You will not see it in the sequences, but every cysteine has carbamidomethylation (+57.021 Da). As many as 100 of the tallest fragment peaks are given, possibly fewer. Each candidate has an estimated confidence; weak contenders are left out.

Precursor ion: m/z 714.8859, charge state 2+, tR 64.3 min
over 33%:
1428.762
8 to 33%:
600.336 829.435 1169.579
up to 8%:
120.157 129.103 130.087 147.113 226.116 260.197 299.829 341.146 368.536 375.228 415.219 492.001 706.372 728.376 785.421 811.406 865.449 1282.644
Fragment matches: 129.103 is y1-H2O, 130.087 is y1-NH3, 147.113 is y1, 260.197 is y2, 341.146 is PQD internal, 375.228 is y3, 415.219 is b7 2+, 600.336 is y5, 706.372 is p-NH3 2+, 728.376 is b6, 829.435 is b7, 1169.579 is b10, 1282.644 is b11, 1428.762 is p
Potential peptides:
#1 MRVNNLTPQDLK	0.90
Modified residues: none | Error: +1.2 ppm | Matched intensity: 90% | Backbone bonds with an ion: 5 of 11 | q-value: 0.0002 | Observed mass: 1427.757 Da | Order not fixed by the main ion series: M1-L6, P8-Q9

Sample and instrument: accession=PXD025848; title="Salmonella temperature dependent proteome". Organism: Salmonella enterica subsp. enterica serovar Typhimurium str. 14028S. Late-log cells lysed in 9.3 M urea; DTT reduction, iodoacetamide alkylation, LysC/trypsin digestion; nano-LC on PepMap C18 (50 cm, 180 min gradient) with Q Exactive Plus, data-dependent MS/MS, label-free quantification. Recorded for this sample: strain: 14028s (NCTC 12023); genotype: wild type; material: whole cell lysate; treatment: growth temperature 20 °C; medium: LB medium. Proteolytic enzyme: trypsin.